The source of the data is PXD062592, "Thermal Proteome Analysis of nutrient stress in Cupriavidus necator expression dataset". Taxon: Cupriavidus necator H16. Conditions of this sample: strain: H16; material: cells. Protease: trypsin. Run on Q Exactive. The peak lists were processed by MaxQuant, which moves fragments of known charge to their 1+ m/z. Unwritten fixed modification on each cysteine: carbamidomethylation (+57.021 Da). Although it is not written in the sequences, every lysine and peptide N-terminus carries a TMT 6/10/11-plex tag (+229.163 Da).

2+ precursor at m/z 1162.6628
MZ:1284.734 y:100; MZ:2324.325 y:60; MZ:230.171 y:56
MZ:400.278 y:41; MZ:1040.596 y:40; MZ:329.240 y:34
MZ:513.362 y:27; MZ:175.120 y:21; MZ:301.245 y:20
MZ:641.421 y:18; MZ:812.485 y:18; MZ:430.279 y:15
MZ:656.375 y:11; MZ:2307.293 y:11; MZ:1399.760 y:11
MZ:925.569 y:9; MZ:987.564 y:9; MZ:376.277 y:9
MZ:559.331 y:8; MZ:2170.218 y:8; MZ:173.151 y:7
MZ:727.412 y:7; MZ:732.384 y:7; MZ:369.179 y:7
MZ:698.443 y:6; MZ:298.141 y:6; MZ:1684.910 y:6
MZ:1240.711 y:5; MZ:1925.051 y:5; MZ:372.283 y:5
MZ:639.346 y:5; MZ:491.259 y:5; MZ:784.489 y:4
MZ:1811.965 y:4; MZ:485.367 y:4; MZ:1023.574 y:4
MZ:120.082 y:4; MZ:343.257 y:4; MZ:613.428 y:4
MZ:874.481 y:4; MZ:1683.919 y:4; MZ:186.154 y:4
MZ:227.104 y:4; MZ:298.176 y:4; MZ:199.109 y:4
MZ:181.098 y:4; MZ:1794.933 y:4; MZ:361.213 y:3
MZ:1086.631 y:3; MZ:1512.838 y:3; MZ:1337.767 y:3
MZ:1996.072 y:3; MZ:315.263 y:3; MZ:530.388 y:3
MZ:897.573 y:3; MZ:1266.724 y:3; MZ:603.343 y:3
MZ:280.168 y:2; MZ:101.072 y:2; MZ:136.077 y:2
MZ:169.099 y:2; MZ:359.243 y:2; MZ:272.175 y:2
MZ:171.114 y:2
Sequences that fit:
1) VALQGNIDPTVLFAPEAAIR: 0.99
Modified residues: only the fixed ones
Elemental formula: C103[13C]4H175N26[15N]O30
Mass error: +0.3 ppm
Share of listed intensity explained: 88%
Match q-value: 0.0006
From protein: Uroporphyrinogen decarboxylase (hemE, Q0K5N1)
Location: 289-308
Protein's organism: Cupriavidus necator
Neutral mass: 2323.311 Da
Order taken from the database: P9-T10, P15-E16, A18-I19
Matched peaks: 1284.734 (y(12)), 2324.325 (p), 230.171 (tag ion), 400.278 (b(2)), 1040.596 (b(8)), 329.240 (b(1)), 513.362 (b(3)), 175.120 (y(1)), 301.245 (a(1)), 641.421 (b(4)), 812.485 (b(6)), 430.279 (y(4)), 656.375 (y(6)), 1399.760 (y(13)), 925.569 (b(7)), 987.564 (y(9)), 727.412 (y(7)), 369.179 (int(APEA)), 698.443 (b(5)), 298.141 (int(APE)), 1684.910 (y(16) M+1), 1925.051 (y(18)), 372.283 (a(2)), 639.346 (y(6)-NH3), 784.489 (a(6)), 1811.965 (y(17)), 485.367 (a(3)), 1023.574 (b(8)-NH3), 120.082 (F immonium), 613.428 (a(4)), 874.481 (y(8)), 1683.919 (y(16)), 227.104 (int(PE)), 298.176 (int(PTV)), 199.109 (int(PT)), 181.098 (int(PT-H2O)), 1794.933 (y(17)-NH3), 1086.631 (y(10)), 1512.838 (y(14)), 1337.767 (b(11)), 897.573 (a(7)), 1266.724 (y(12)-H2O), 280.168 (int(PTV-H2O)), 101.072 (Q immonium), 169.099 (int(AP)), 359.243 (y(3)), 171.114 (int(PT-CO))